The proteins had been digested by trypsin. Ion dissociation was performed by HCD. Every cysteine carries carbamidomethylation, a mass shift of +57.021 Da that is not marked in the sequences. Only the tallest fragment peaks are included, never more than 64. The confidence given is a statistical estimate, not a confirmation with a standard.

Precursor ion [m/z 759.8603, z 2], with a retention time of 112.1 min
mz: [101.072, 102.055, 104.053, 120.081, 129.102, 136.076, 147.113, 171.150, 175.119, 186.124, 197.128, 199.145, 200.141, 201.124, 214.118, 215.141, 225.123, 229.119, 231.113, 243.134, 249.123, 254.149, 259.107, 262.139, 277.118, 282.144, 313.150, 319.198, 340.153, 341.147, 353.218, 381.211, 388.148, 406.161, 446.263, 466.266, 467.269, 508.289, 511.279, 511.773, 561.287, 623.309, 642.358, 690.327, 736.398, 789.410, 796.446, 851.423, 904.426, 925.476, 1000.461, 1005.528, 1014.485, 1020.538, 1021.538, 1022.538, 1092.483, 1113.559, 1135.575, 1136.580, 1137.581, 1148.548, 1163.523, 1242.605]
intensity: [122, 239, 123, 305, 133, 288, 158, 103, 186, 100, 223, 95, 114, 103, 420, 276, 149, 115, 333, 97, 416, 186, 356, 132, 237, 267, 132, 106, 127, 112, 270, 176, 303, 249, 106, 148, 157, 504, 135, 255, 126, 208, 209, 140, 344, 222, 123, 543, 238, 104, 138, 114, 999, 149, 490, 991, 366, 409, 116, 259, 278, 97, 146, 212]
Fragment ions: 175.119 [y1], 508.289 [y4], 623.309 [y5], 736.398 [y6], 851.423 [y7], 1014.485 [y8], 1113.559 [y9], 1242.605 [y10], 277.118 [b2], 406.161 [b3], 259.107 [b2-H2O], 388.148 [b3-H2O], 1163.523 [b10-H2O], 102.055 [a1], 249.123 [a2], 120.081 [immonium F], 136.076 [immonium Y]
Hits:
1) EFEVYDIDGLYR (confident, 99%)
Elemental formula: C70H99N15O23 | Precursor error: +1.5 ppm | Intensity explained: 39% | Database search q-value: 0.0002 | Neutral mass: 1517.706 Da | Order taken from the database: E1-F2, G9-Y11
Probably mixed in: EIDPSQTTQLAGMDVEDALDK (3+), giving 147.113 [y1], 243.134 [b2], 262.139 [y2], 446.263 [y4], 561.287 [y5], 690.327 [y6], 904.426 [y8], 1000.461 [b9], 1092.483 [y10]